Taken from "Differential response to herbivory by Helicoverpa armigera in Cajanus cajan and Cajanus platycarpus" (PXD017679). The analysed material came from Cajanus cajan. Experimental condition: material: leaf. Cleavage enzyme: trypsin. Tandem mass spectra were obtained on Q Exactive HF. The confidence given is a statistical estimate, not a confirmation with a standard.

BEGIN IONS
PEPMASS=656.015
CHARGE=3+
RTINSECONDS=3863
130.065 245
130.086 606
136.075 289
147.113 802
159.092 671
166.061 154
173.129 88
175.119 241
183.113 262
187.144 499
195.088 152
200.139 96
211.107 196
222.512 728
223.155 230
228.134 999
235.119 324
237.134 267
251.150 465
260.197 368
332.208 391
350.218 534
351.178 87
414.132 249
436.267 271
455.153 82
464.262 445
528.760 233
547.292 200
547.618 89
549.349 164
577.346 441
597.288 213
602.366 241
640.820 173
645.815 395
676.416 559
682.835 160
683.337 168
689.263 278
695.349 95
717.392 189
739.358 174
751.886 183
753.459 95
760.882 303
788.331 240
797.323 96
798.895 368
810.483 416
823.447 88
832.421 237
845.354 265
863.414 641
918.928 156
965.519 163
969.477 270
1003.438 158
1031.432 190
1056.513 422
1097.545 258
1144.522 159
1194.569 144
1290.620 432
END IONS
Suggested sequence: LNVHLVPHSHDDVGWLK (prob. 65%); else INVHLVPHSHDDVGWLK (prob. 30%)
Mass alone cannot separate the I and L versions.
Peak labels (top candidate): y(1)-17 at 130.086; y(1) at 147.113; immonium W at 159.092; a(2) at 200.139; b(2)-17 at 211.107; internal HL-28 at 223.155; b(2) at 228.134; internal PH at 235.119; internal VH at 237.134; internal HL at 251.150; y(2) at 260.197; internal VHL at 350.218; internal NVH at 351.178; a(4) at 436.267; internal SHDD at 455.153; b(4) at 464.262; y(9)^2+ at 528.760; a(5) at 549.349; b(5) at 577.346; y(10)^2+ at 597.288; y(5) at 602.366; y(11)^2+ at 645.815; b(6) at 676.416; b(12)^2+ at 682.835; b(12)^2+ iso1 at 683.337; internal PHSHDD at 689.263; y(12)^2+ at 695.349; y(6) at 717.392; y(13)^2+ at 751.886; b(14)^2+ at 760.882; y(7) at 832.421; y(8) at 969.477; y(9) at 1056.513; y(11) at 1290.620